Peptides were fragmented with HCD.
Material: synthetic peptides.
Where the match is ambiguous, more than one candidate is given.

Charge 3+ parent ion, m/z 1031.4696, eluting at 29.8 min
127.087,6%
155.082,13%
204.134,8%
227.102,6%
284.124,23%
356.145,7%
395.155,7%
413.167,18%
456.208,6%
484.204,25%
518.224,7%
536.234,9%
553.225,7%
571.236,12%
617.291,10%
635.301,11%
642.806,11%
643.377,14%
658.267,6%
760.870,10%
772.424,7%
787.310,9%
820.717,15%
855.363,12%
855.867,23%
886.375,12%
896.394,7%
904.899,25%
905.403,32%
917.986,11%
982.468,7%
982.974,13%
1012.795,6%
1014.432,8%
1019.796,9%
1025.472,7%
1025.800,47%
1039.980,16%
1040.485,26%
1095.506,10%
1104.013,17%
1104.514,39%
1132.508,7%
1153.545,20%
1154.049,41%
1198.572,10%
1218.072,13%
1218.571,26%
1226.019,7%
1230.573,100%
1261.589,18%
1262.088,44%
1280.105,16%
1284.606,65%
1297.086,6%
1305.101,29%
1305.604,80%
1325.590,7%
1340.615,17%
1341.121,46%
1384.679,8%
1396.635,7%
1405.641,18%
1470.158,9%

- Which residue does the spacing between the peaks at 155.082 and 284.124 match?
  The gap is 129.042, which matches glutamate (E), residue mass 129.043.

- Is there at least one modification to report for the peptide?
  None to report.

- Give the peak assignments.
  a2: 127.087
b2: 155.082
y2: 204.134
PE internal: 227.102
b3: 284.124
PEE internal: 356.145
b4-18: 395.155
b4: 413.167
a5: 456.208
b5: 484.204
b6-18: 553.225
b6: 571.236
y12(2+): 642.806
y6: 643.377
b7: 658.267
y14(2+): 760.870
y7: 772.424
b8: 787.310
b16(2+): 855.363
b16(2+) isotope: 855.867
b9: 886.375
b17-17(2+): 896.394
b17(2+): 904.899
b17(2+) isotope: 905.403
y18(2+): 982.468
y18(2+) isotope: 982.974
b10: 1014.432
p-18(3+): 1025.472
p-17(3+): 1025.800
y19(2+): 1039.980
y19(2+) isotope: 1040.485
y20-17(2+): 1095.506
y20(2+): 1104.013
y20(2+) isotope: 1104.514
y21(2+): 1153.545
y21(2+) isotope: 1154.049
y22(2+): 1218.072
y22(2+) isotope: 1218.571
y23(2+): 1261.589
y23(2+) isotope: 1262.088
y12: 1284.606
y24(2+): 1305.101
y24(2+) isotope: 1305.604
y25(2+): 1340.615
y25(2+) isotope: 1341.121
y26-17(2+): 1396.635

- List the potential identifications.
  * GPEEASSEVQDTNEVHVPGDQDEPQTLGK, 99%

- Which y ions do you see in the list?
  y2, y6, y7, y12, y14, y18, y19, y20, y21, y22, y23, y24 and y25.

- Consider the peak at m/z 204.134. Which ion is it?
  m/z 204.134 represents y2, namely the last 2 residues (GK), charge 1+.